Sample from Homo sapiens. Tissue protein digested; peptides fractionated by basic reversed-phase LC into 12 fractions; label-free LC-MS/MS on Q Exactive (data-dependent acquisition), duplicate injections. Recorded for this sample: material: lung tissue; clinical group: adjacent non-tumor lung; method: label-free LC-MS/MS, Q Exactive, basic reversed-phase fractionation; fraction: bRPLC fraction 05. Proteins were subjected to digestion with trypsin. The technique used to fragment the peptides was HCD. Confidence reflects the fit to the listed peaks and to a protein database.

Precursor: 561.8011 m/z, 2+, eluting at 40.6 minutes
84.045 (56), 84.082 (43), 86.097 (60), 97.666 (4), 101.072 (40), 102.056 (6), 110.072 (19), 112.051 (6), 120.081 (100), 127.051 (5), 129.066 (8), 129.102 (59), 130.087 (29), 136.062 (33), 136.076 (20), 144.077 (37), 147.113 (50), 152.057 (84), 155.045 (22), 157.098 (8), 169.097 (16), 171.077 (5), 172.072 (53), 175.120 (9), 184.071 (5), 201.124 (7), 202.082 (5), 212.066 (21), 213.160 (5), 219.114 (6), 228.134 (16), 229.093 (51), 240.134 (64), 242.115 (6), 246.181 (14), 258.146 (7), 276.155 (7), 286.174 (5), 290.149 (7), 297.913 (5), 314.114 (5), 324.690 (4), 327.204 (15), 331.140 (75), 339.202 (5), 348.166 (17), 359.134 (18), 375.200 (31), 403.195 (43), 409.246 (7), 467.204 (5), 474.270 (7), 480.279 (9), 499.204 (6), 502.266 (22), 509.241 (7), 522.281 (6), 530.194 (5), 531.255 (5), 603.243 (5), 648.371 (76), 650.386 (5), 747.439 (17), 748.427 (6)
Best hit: [Carbamyl]-QGFVPAAYVK
Posterior probability: 99%
Alternatives: nothing close
PTMs: carbamylation on the N-terminus; Intensity explained: 61%; Bonds covered: 8 of 9; Taxon: Homo sapiens; Observed mass: 1121.588 Da
Matched peaks: 84.045 is Q-NH3 immonium, 84.082 is K-NH3 immonium, 101.072 is Q immonium, 120.081 is F immonium, 129.102 is y1-H2O, 130.087 is y1-NH3, 136.076 is Y immonium, 144.077 is a1, 147.113 is y1, 172.072 is b1, 212.066 is b2-NH3, 229.093 is b2, 240.134 is internal PAA, 246.181 is y2, 324.690 is y6++, 339.202 is internal VPAA, 348.166 is a3, 359.134 is b3-NH3, 403.195 is internal PAAY, 409.246 is y3, 480.279 is y4, 502.266 is internal PAAYV, 648.371 is y6, 747.439 is y7